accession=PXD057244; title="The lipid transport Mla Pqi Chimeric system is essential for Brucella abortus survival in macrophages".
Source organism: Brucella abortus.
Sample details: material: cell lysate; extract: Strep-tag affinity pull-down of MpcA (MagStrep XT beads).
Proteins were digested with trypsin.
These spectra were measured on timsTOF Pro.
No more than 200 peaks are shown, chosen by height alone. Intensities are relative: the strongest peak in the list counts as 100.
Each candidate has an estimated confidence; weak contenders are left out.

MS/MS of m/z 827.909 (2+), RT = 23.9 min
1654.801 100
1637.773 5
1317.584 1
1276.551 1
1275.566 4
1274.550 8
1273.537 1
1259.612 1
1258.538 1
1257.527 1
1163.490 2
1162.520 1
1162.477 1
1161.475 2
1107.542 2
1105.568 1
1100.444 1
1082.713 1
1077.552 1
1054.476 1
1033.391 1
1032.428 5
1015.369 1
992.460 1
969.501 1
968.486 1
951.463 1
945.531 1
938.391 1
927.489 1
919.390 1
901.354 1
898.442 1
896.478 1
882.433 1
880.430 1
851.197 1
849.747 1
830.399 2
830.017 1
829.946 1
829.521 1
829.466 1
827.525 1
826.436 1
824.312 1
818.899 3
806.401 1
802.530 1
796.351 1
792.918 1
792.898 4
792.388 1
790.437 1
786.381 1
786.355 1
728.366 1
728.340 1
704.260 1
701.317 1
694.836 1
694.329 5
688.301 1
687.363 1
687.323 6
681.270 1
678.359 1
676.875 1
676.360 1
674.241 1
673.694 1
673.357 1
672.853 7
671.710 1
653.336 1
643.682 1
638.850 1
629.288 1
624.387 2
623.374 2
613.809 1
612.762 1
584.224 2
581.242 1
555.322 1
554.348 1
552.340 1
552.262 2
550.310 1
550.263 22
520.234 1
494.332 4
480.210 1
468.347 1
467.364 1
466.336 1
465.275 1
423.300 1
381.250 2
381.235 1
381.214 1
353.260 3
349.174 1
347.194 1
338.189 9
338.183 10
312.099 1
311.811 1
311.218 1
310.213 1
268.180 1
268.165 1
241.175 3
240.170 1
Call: APVIIENC(cam)AHPDYR (prob. 0.99)
Modified residues: carbamidomethylation on C8
Intensity explained: 64%
Cleavages seen: 8 of 13
Taxon: Brucella abortus
Measured neutral mass: 1653.803 Da
Order not shown by the fragments: P2-V3, N7-A9, P11-D12, Y13-R14
Fragment ions: 338.183 [y2], 550.263 [y4], 687.323 [y5], 1032.428 [y8], 1161.475 [y9], 581.242 [y9^2], 1274.550 [y10], 694.329 [y11^2], 792.388 [y13^2], 268.165 [b3], 381.250 [b4], 494.332 [b5], 623.374 [b6], 968.486 [b9], 1105.568 [b10], 901.354 [y7-NH3], 1257.527 [y10-NH3], 880.430 [b8-NH3], 951.463 [b9-NH3], 240.170 [a3], 466.336 [a5], 1077.552 [a10], 818.899 [prec-H2O^2], 1654.801 [prec], 310.213 [internal PVI], 423.300 [internal PVII], 552.340 [internal PVIIE], 694.836 [y11^2 iso1], 1162.477 [y9 iso1], 1258.538 [y10-NH3 iso1]